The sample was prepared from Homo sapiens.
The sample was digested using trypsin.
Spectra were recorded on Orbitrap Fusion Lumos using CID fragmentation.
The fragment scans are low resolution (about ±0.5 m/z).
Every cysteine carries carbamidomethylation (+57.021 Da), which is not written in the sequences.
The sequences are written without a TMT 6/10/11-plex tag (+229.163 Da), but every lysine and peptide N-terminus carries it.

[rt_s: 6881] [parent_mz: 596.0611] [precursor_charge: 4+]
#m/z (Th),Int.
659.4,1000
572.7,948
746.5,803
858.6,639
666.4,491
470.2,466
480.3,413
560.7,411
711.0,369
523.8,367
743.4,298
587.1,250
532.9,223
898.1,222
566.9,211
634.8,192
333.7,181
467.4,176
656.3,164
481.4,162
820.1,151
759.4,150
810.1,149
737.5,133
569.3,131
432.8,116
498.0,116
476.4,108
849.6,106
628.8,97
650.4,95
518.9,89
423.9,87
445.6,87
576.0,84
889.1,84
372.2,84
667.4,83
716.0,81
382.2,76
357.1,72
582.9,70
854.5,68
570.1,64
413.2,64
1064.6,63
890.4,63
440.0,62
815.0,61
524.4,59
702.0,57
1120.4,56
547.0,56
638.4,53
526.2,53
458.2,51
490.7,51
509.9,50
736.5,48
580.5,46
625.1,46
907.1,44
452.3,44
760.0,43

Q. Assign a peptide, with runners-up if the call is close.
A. LHWPTSLPSGDAFSSVGTHR (high, 99%)

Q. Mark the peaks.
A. 333.7 b3++ | 372.2 y7++ | 382.2 b4++ | 413.2 y3+ | 432.8 b5++ | 470.2 y4+ | 476.4 b6++ | 480.3 b2+ | 481.4 b2+ isotope | 532.9 b7++ | 569.3 y5+ | 572.7 y17+++ | 625.1 b9++ | 634.8 y18+++ | 650.4 y13-H2O++ | 656.3 y6+ | 659.4 y13++ | 666.4 b3+ | 667.4 b3+ isotope | 702.0 b11-H2O++ | 711.0 b11++ | 716.0 y14++ | 737.5 b12-H2O++ | 743.4 y7+ | 746.5 b12++ | 759.4 y15++ | 810.1 y16++ | 820.1 b13++ | 849.6 y17-H2O++ | 854.5 b14-H2O++ | 858.6 y17++ | 890.4 y8+ | 898.1 b15-H2O++ | 907.1 b15++ | 1064.6 b7+

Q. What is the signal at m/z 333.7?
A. m/z 333.7 is b3++: the first 3 residues (LHW), charge 2+.